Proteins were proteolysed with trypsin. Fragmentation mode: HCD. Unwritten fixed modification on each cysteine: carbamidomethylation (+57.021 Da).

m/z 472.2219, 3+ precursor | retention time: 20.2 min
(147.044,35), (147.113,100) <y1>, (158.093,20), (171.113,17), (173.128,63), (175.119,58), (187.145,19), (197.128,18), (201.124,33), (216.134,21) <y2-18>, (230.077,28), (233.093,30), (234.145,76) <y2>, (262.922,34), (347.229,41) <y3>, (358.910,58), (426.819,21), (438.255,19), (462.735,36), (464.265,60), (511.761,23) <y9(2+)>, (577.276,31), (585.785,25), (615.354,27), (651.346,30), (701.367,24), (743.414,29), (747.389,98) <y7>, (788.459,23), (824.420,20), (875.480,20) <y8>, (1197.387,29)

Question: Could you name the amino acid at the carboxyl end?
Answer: K (lysine).

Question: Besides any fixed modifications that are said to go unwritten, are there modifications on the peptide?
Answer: Yes. Modification entry: oxidation on M4.

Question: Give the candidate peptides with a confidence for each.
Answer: YNDM[+15.9949]KGLDDLSK
Assignment confidence: 99%
Alternative assignments: none in contention